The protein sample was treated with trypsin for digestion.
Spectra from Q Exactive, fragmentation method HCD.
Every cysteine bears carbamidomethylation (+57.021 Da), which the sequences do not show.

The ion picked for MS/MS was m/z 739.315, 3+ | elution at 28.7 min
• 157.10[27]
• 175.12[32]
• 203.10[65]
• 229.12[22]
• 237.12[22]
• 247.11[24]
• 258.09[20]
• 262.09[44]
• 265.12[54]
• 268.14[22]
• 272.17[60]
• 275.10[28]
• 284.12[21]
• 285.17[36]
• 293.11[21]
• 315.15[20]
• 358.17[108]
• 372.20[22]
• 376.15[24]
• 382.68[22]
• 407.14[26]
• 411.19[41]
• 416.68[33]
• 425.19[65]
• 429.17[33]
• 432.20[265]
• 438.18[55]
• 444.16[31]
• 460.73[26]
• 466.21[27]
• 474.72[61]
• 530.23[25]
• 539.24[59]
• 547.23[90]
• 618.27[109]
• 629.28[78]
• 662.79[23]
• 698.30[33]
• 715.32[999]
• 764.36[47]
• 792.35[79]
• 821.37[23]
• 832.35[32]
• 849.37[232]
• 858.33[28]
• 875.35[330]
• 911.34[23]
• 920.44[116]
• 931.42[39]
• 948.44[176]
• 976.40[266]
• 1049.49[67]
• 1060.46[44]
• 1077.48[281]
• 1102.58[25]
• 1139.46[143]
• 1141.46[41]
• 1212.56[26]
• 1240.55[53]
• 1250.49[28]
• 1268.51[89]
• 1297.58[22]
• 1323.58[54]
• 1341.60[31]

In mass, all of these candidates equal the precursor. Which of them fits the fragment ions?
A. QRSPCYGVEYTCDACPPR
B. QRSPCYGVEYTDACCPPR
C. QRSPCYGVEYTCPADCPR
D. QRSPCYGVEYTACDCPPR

QRSPCYGVEYTCPADCPR, listed as C. Matched b and y ion counts: 22 for A, 20 for B, 25 for C and 20 for D.

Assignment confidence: 99%
Fragment ions:
157.10 → internal GV
175.12 → y1
229.12 → internal VE
237.12 → internal YT-CO
247.11 → internal YT-H2O
258.09 → internal PC
262.09 → internal TC
265.12 → internal YT
268.14 → b2-NH3
272.17 → y2
275.10 → internal EY-H2O
284.12 → internal PAD
285.17 → b2
293.11 → internal EY
315.15 → b5++
358.17 → y6++
372.20 → b3
425.19 → b7++
429.17 → y7-H2O++
432.20 → y3
438.18 → y7++
444.16 → internal CPAD
466.21 → b8-NH3++
474.72 → b8++
530.23 → b9-H2O++
539.24 → b9++
547.23 → y4
618.27 → y5
629.28 → b5
662.79 → b11-NH3++
698.30 → y6-NH3
715.32 → y6
792.35 → b6
821.37 → a7
832.35 → b7-NH3
849.37 → b7
858.33 → y7-NH3
875.35 → y7
920.44 → a8
931.42 → b8-NH3
948.44 → b8
976.40 → y8
1049.49 → a9
1060.46 → b9-NH3
1077.48 → b9
1139.46 → y9
1240.55 → b10
1250.49 → y10-H2O
1268.51 → y10
1323.58 → b11-H2O
1341.60 → b11